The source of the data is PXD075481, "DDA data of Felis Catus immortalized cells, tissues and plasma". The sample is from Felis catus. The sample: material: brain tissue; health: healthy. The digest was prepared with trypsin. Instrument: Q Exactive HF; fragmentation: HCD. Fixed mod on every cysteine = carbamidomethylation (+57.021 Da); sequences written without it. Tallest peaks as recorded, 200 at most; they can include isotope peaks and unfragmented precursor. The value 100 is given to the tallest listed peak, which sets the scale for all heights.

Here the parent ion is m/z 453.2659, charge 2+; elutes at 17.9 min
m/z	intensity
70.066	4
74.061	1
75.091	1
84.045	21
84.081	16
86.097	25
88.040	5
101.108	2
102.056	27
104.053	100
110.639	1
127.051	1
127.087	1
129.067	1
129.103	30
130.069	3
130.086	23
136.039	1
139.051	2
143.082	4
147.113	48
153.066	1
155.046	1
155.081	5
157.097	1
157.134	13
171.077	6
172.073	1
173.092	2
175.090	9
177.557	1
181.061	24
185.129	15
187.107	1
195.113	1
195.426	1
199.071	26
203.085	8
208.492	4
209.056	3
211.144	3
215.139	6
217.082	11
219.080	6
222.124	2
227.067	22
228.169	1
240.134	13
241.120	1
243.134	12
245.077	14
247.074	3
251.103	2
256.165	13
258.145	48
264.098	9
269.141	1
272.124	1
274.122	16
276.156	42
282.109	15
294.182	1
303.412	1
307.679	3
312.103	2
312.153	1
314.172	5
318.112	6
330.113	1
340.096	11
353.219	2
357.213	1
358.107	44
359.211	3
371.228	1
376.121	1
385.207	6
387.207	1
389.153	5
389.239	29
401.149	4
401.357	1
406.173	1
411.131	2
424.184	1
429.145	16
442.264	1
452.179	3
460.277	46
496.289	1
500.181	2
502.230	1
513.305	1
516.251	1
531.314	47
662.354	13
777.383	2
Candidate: KVM(+15.99)AAIEK [0.98]
Elemental formula: C39H72N10O12S; Error: +13.3 ppm; Matched intensity: 63%; Bond coverage: 6 of 7; Organism: Felis catus; Observed mass: 904.517 Da; Order taken from the database: K1-V2
Peaks accounted for: 147.11 y1 +K; 276.16 y2 +E; 389.24 y3 +I; 460.28 y4 +A; 531.31 y5 +A; 228.17 b2 +KV; 129.10 y1-18; 130.09 y1-17; 258.15 y2-18; 371.23 y3-18; 442.26 y4-18; 513.31 y5-18; 211.14 b2-17; 101.11 a1; 143.08 int. AA; 157.13 int. AI-28; 185.13 int. AI; 215.14 int. IE-28; 219.08 int. M(+15.99)A; 243.13 int. IE; 256.17 int. AAI; 314.17 int. AIE; 385.21 int. AAIE; 84.05 immonium E-18; 84.08 immonium K-17; 86.10 immonium L/I; 102.06 immonium E; 104.05 immonium M